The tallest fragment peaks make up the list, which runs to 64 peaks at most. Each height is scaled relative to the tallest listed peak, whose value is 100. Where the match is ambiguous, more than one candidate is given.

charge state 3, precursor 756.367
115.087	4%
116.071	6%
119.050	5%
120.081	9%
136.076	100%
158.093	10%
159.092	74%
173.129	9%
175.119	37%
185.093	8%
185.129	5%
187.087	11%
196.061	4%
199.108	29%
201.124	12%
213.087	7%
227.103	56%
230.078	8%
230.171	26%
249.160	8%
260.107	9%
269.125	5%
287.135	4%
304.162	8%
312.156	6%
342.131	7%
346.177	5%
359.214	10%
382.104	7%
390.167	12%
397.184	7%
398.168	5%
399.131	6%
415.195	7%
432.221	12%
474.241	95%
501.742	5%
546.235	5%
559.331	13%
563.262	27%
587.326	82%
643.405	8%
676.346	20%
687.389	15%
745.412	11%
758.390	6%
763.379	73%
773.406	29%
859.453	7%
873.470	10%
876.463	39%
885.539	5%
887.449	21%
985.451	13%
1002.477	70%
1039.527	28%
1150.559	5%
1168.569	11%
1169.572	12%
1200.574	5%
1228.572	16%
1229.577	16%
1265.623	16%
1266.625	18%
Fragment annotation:
ion	m/z
y1 +R	175.119
y2 +E	304.162
y3 +Q	432.221
y4 +M	563.262
y5 +L	676.346
y6 +S	763.379
y7 +L	876.463
y8 +Y	1039.527
y9 +E	1168.569
y10 +P	1265.623
b1 +[+229.1629]-E	359.214
b2 +D	474.241
b3 +L	587.326
b4 +W	773.406
b5 +N	887.449
b6 +D	1002.477
b8 +PE	1228.572
y1-NH3	158.093
y2-NH3	287.135
y3-NH3	415.195
y4-NH3	546.235
y9-H2O	1150.559
b6-NH3	985.451
a3	559.331
a4	745.412
a5	859.453
a8	1200.574
internal LS-CO	173.129
internal DP-CO	185.093
internal PE-CO	199.108
internal LS	201.124
internal DP	213.087
internal PE	227.103
internal ND	230.078
internal MQ	260.107
internal DPE	342.131
internal PEY	390.167
immonium Y	136.076
immonium W	159.092
tag ion	230.171
y9 isotope	1169.572
b8 isotope	1229.577
y10 isotope	1266.625
Possible sequences:
- [+229.1629]-EDLWNDPEYLSLMQER | 99%
Modified residues: a TMT 6/10/11-plex tag on the N-terminus | Molecular formula: C97[13C]4H152N23[15N]O33S | Calculated monoisotopic mass: 2266.0779 Da | Backbone bonds with an ion: 15 of 15 | From protein: Protein NipSnap (Nipsnap, Q9VXK0) | Species: Drosophila melanogaster | Order not fixed by the main ion series: none

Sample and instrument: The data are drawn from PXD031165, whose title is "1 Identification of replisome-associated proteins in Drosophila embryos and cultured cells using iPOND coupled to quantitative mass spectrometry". Derived from Drosophila melanogaster. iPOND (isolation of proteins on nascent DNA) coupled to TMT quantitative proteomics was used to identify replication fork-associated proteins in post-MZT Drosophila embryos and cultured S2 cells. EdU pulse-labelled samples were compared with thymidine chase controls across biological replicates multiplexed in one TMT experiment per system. Sample conditions: extract: iPOND streptavidin pull-down of EdU-labelled nascent chromatin; multiplexed conditions: EdU pulse and thymidine chase replicates. Protease used: trypsin. Spectra were acquired by HCD fragmentation.